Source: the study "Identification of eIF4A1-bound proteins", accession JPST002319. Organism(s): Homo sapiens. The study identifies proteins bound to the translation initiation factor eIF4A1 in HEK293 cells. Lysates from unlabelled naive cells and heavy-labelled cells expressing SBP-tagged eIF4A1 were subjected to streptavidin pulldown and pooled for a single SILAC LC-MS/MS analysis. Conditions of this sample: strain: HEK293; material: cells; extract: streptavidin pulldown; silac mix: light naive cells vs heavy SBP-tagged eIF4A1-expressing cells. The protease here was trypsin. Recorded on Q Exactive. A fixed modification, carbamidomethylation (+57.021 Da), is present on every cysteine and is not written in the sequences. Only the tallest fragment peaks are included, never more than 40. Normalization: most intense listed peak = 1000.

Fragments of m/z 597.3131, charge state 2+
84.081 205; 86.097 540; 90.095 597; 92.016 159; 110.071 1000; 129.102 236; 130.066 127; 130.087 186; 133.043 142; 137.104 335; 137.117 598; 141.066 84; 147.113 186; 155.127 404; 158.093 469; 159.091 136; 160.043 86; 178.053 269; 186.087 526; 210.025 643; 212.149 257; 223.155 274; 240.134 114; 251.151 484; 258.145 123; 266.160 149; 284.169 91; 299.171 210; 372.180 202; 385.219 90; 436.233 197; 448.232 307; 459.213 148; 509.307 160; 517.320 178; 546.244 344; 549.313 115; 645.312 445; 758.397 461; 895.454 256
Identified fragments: {"y1 +K(+8)": 155.127, "y2 +G": 212.149, "y3 +C": 372.180, "y4 +S": 459.213, "y5 +S": 546.244, "y6 +V": 645.312, "y7 +L": 758.397, "y8 +H": 895.454, "y8^2+": 448.232, "b2 +NA": 186.087, "b3 +L": 299.171, "b4 +H": 436.233, "b5 +L": 549.313, "y1-18": 137.117, "a2": 158.093, "int. LH-28": 223.155, "int. LH": 251.151, "imm(L/I)": 86.097, "imm(H)": 110.071, "imm(C(cam))": 133.043}
Potential peptides:
- NALHLVSSCGK(+8), high
Modified residues: a heavy SILAC label on K11 | Precursor mass error: +0.2 ppm | Intensity explained: 64% | Bond coverage: 9 of 10 | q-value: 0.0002 | Source protein: Inhibitor of Bruton tyrosine kinase (IBTK, Q9P2D0) | Location: 54-64 | Neutral mass: 1192.612 Da